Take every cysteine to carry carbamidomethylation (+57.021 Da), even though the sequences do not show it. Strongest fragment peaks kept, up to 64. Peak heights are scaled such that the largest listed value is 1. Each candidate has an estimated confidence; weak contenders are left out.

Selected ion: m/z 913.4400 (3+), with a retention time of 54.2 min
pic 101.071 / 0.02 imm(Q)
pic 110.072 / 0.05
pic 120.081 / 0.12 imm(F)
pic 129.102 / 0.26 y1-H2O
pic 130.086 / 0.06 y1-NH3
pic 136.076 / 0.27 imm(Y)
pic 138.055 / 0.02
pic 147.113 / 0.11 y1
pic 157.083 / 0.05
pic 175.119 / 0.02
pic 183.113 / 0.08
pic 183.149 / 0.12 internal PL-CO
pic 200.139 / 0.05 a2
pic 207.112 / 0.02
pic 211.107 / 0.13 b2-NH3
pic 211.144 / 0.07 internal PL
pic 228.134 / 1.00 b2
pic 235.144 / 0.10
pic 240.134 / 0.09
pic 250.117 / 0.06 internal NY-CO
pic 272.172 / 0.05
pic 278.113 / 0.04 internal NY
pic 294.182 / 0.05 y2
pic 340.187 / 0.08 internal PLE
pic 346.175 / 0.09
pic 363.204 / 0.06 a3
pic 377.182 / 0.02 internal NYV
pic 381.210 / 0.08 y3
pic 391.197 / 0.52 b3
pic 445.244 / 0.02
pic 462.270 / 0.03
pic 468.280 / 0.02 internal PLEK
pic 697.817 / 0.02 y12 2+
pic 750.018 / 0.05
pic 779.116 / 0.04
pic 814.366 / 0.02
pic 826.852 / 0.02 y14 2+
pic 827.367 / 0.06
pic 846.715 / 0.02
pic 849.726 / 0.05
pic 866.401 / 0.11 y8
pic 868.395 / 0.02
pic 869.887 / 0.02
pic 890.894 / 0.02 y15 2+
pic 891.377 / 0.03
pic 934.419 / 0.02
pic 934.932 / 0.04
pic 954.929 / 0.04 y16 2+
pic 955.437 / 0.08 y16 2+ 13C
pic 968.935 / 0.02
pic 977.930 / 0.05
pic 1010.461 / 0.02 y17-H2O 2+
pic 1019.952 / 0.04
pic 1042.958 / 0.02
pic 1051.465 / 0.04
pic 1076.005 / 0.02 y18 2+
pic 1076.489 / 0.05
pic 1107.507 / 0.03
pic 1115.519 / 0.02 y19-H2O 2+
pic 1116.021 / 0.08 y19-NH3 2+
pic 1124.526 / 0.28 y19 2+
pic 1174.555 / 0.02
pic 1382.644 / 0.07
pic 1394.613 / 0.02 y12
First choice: LNYVPLEKQEEERQDGGQNESFK selected as M+1
Confidence: probable, 85%
Mods: none
Elemental formula: C117H181N33O43
Monoisotopic mass: 2736.2991 Da
Bonds covered: 12 of 22
Protein match: Probable ATP-dependent RNA helicase DDX46 (DDX46, Q7L014)
Protein's organism: Homo sapiens
Observed mass: 2737.298 Da (M+1 peak)
Residues whose order the peaks leave open: L1-N2, L6-E7, E12-D15, G16-E20

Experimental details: Derived from Homo sapiens. Conditions of this sample: material: peripheral blood mononuclear cells; treatment: inflammatory stimulation plus dexamethasone; extract: nuclear proteins; method: Q Exactive LC-MS/MS. Cleaved with trypsin. Peptides were fragmented with HCD.